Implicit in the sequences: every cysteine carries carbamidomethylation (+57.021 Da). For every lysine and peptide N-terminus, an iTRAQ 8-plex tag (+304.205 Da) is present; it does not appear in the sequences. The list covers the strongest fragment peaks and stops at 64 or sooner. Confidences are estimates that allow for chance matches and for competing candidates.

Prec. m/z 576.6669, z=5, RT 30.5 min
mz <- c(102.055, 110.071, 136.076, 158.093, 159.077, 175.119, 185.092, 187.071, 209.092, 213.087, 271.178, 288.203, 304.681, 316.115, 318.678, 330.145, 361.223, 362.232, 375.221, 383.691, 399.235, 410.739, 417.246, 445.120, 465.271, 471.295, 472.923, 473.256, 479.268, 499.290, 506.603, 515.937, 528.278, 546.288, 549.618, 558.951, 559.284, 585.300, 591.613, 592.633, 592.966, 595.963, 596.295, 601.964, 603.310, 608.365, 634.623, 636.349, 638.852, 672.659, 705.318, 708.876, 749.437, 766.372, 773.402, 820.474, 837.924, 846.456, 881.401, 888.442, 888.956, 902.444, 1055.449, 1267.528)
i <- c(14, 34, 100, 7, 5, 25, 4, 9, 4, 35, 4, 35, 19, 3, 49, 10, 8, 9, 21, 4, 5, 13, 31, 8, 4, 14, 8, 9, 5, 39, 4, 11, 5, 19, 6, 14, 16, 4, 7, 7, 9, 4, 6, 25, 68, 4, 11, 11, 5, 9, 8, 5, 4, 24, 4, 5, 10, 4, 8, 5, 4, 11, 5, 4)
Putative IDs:
#1 GHHLAHYRAS[Phospho]EEEPDYGEELR, fairly confident, 95%
Modified residues: phosphorylation on S10
Molecular formula: C114[13C]7H180N36[15N]O43P
Monoisotopic mass: 2878.2979 Da
Mass error: +0.1 ppm
Matched intensity: 77%
Protein: Secretogranin-1 (Chgb, O35314)
Measured neutral mass: 2878.298 Da
Order not shown by the fragments: Y7-R8, A9-E12
Interpreted peaks:
- E immonium, 102.06
- H immonium, 110.07
- Y immonium, 136.08
- y1-NH3, 158.09
- GE-CO internal, 159.08
- y1, 175.12
- PD-CO internal, 185.09
- GE internal, 187.07
- PD internal, 213.09
- y2-NH3, 271.18
- y2, 288.20
- GEE internal, 316.12
- b3++, 318.68
- b1, 362.23
- b4++, 375.22
- y6++, 383.69
- y3-H2O, 399.24
- b5++, 410.74
- y3, 417.25
- a2, 471.30
- b6++, 479.27
- b2, 499.29
- y4-H2O, 528.28
- y4, 546.29
- y5-H2O, 585.30
- b12+++, 591.61
- y5, 603.31
- b13+++, 634.62
- b3, 636.35
- b8++, 638.85
- b15+++, 705.32
- b10-H3PO4++, 708.88
- b4, 749.44
- y6, 766.37
- b11-H3PO4++, 773.40
- b5, 820.47
- b12-H3PO4++, 837.92
- y7, 881.40
- b13-H3PO4++, 902.44

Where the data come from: Origin (species): Rattus rattus. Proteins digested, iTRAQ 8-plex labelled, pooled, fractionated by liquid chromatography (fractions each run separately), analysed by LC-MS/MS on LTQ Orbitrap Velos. Experimental condition: material: INS-1E insulinoma cells; strain: INS-1E. Protein digestion was performed with trypsin. Fragment spectra were generated by HCD and measured on LTQ Orbitrap Velos.